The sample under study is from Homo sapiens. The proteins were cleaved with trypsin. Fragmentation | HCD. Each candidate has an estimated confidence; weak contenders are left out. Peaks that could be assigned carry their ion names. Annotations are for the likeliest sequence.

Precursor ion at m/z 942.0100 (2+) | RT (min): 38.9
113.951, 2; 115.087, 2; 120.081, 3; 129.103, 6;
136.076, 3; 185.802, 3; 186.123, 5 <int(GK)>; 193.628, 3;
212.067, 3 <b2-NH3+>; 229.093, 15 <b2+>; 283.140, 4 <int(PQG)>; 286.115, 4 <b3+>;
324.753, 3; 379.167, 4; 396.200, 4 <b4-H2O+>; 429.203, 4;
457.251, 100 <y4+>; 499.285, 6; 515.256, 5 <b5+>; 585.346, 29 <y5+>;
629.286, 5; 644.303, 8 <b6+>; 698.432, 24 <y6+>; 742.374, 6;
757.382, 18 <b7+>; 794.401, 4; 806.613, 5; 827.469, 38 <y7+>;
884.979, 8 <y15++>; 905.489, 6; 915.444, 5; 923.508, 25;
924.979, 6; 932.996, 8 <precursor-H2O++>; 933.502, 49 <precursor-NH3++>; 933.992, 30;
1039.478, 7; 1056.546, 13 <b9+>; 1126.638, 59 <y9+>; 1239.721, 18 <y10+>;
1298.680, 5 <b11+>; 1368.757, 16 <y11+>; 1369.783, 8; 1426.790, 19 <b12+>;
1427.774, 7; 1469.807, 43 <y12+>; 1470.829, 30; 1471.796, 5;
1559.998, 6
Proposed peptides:
1) NNGKTEIWLELKPQGR (prob. 99%)
Modified residues: none; Mass error: -0.3 ppm; Explained intensity: 72%; Backbone bonds with an ion: 11 of 15; Source protein: Protein kinase C theta type (PRKCQ, Q04759); Residues: 99-114; Protein's organism: Homo sapiens